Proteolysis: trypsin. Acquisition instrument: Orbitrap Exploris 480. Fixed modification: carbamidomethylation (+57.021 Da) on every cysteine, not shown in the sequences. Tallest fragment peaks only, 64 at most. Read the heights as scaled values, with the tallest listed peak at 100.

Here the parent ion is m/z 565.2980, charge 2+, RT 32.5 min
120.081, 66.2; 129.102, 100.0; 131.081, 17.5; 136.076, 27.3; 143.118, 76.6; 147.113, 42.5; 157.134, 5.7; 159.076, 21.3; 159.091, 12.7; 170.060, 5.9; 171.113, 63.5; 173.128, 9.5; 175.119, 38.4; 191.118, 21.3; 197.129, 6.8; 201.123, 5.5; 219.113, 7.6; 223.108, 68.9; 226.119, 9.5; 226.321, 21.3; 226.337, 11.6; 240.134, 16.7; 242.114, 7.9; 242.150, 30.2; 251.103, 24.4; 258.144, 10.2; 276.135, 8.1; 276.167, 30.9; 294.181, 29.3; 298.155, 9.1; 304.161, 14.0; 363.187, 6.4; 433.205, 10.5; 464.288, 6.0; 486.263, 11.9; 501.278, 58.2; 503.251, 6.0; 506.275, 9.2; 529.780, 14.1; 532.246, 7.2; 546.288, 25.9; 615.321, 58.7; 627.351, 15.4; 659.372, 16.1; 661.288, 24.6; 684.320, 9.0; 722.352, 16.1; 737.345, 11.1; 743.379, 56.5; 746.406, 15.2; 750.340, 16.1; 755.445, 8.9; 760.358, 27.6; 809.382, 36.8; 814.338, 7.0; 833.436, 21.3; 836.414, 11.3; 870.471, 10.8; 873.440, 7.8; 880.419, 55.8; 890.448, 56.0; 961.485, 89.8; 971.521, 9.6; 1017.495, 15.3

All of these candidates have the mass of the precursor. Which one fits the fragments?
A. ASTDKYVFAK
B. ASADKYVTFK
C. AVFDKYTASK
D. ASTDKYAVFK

Option D, ASTDKYAVFK.

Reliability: 99%
Fragment ions: imm. F 120.081, y1-H2O+ 129.102, a2+ 131.081, imm. Y 136.076, y1+ 147.113, b2+ 159.076, b3-H2O+ 242.114, y2+ 294.181, y4+ 464.288, y8++ 486.263, b5+ 503.251, y9++ 529.780, y5+ 627.351, b7+ 737.345, y6+ 755.445, b8+ 836.414, y7+ 870.471, y8+ 971.521
Looks chimeric with: SYASSETMVR/2 at m/z 565.76, with y1+ 175.119, b2+ 251.103, y4+ 506.275, y6+ 722.352, y7+ 809.382, y8+ 880.419